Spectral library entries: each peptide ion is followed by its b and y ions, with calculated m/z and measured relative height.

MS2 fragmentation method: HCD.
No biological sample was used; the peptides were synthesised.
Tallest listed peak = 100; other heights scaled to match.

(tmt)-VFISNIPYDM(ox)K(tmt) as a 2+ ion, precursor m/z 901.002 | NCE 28
329.239 50 b1
376.276 12 y1
476.307 38 b2
523.311 50 y2
589.391 38 b3
676.423 12 b4
790.466 38 b5
898.454 100 y5
903.550 100 b6
1212.613 25 y8
1278.693 38 b9
1472.766 12 y10

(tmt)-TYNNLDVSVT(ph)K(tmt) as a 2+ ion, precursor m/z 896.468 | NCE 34
331.218 49 b1
376.276 92 y1
494.281 25 b2
608.324 22 b3
722.367 38 b4
835.451 23 b5
842.459 4 y5
950.478 100 b6
1049.547 29 b7
1136.578 18 b8
1235.647 6 b9

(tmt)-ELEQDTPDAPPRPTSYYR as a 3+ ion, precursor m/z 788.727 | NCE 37
175.119 29 y1
338.182 1 y2
359.213 17 b1
472.297 11 b2
520.270 3 y8^2+
568.796 12 y9^2+
588.278 1 y4
601.339 16 b3
604.315 100 y10^2+
710.354 3 y12^2+
729.398 7 b4
760.878 23 y13^2+
786.378 14 y6
789.902 5 b12^2+
844.425 36 b5
882.421 3 y15^2+
945.473 9 b6
946.942 2 y16^2+
1003.484 5 y17^2+
1039.532 2 y8
1095.531 5 b17^2+
1157.552 20 b8
1207.622 3 y10
1228.589 2 b9
1419.702 8 y12
1422.695 3 b11

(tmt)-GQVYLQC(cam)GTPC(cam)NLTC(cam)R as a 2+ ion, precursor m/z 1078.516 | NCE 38
175.119 20 y1
287.192 36 b1
335.150 7 y2
415.250 100 b2
436.197 10 y3
514.319 85 b3
549.281 5 y4
663.324 6 y5
677.382 77 b4
790.466 43 b5
918.525 23 b6
920.408 41 y7
1021.455 5 y8
1135.577 9 b8
1236.624 13 b9
1238.507 18 y10
1366.566 9 y11
1479.650 9 y12

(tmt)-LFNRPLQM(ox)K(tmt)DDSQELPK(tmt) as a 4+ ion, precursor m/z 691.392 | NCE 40
237.168 11 y2^2+
343.254 13 b1
376.276 24 y1
380.737 10 b4^2+
473.328 100 y2
485.805 2 b6^2+
490.323 10 b2
549.835 2 b7^2+
573.332 2 b10^3+
586.413 12 y3
604.366 6 b3
611.675 5 b11^3+
683.371 2 b13^3+
715.455 8 y4
726.386 4 b14^3+
759.432 3 y9^2+
760.467 2 b4
807.438 6 y16^3+
843.514 3 y5
859.495 2 b10^2+
930.546 12 y6
1045.573 4 y7
1089.075 1 b14^2+
1160.600 1 y8
1194.143 3 b16^2+

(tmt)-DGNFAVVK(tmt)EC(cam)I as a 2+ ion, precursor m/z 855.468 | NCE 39
292.133 6 y2
345.197 82 b1
402.219 24 b2
516.262 61 b3
645.385 25 b8^2+
663.330 58 b4
709.906 22 b9^2+
734.367 100 b5
778.433 37 y4
789.921 8 b10^2+
833.435 75 b6
877.501 29 y5
932.504 30 b7
976.570 13 y6
1047.607 12 y7
1194.675 5 y8
1308.718 1 y9
1365.740 5 y10

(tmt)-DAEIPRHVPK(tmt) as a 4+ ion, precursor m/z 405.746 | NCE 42
237.168 39 y2^2+
345.197 27 b1
376.276 100 y1
416.234 32 b2
433.282 1 y5^2+
456.261 71 b6^2+
473.328 77 y2
481.809 16 y6^2+
524.790 7 b7^2+
538.351 1 y7^2+
545.277 76 b3
572.397 2 y3
658.361 28 b4
755.414 1 b5
911.515 2 b6

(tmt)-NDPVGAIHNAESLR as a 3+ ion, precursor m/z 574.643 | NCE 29
175.119 6 y1
375.235 4 y3
413.712 40 y7^2+
459.240 27 b2
470.254 5 y8^2+
504.278 4 y4
505.773 3 y9^2+
517.285 16 b8^2+
534.283 8 y10^2+
556.293 6 b3
574.307 100 b9^2+
575.315 62 y5
609.825 3 b10^2+
632.344 31 y12^2+
655.361 5 b4
674.346 5 b11^2+
689.358 39 y6
712.383 13 b5
717.862 4 b12^2+
783.420 34 b6
826.417 30 y7
896.504 29 b7
939.501 4 y8
1067.559 6 y10

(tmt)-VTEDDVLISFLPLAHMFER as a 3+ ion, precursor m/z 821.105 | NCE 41
175.119 12 y1
304.162 2 y2
329.239 10 b1
360.168 3 y5^2+
395.687 1 y6^2+
430.286 5 b2
451.230 4 y3
452.229 1 y7^2+
559.329 7 b3
582.270 6 y4
674.356 12 b4
719.329 6 y5
789.383 100 b5
888.451 53 b6
903.451 4 y7
1000.503 26 y8
1001.535 37 b7
1113.587 3 y9
1114.619 4 b8
1201.651 1 b9
1260.656 2 y10
1347.688 5 y11
1348.720 3 b10
1460.772 1 y12

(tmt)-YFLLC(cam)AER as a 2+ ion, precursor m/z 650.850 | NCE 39
175.119 100 y1
304.162 4 y2
375.199 9 y3
393.234 47 b1
535.229 11 y4
540.302 46 b2
648.313 14 y5
653.386 67 b3
761.397 14 y6
766.470 40 b4
908.466 28 y7
926.501 15 b5
997.538 8 b6
1126.580 9 b7

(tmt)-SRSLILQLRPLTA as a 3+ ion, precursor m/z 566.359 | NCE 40
191.103 29 y2
237.155 39 b2^2+
280.671 34 b3^2+
337.213 16 b4^2+
393.755 33 b5^2+
401.239 15 y4
450.297 46 b6^2+
473.303 15 b2
514.327 100 b7^2+
557.341 18 y5
570.869 27 b8^2+
670.425 45 y6
786.503 16 b5
798.483 53 y7
899.588 13 b6
911.567 64 y8
1024.651 12 y9
1027.646 9 b7
1137.735 13 y10

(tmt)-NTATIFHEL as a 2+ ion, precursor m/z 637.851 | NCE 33
132.102 2 y1
261.145 1 y2
329.682 3 y5^2+
344.213 3 b1
398.203 38 y3
445.261 4 b2
507.782 61 b7^2+
516.298 9 b3
545.272 8 y4
572.303 72 b8^2+
617.346 37 b4
658.356 2 y5
730.430 64 b5
759.404 1 y6
877.498 100 b6
1014.557 3 b7